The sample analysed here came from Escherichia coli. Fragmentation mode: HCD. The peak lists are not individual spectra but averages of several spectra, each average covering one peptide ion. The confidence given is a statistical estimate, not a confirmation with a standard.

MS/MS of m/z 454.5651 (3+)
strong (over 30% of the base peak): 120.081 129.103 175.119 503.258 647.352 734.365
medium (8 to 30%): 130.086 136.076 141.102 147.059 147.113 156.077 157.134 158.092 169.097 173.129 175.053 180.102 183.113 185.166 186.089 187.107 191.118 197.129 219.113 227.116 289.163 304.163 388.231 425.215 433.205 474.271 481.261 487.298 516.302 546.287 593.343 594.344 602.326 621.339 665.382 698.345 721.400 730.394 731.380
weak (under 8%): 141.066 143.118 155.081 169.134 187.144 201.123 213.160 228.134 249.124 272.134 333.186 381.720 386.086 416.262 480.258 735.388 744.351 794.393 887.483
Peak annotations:
175.12  y1+
289.16  y2+
388.23  y3+
602.33  y5+
219.11  b2+
503.26  b5+
158.09  y1-NH3+
272.13  y2-NH3+
191.12  a2+
120.08  imm(F)
What it could be:
1. AFINGQEVDVNR	confident, 99%
Molecular formula: C58H92N18O20
Monoisotopic mass: 1360.6735 Da
Intensity explained: 33%
From protein: Probable L,D-transpeptidase ErfK/SrfK (erfK, P39176)
Location: 276-287
Order not fixed by the main ion series: A1-F2, I3-G5, Q6-E7, V8-D9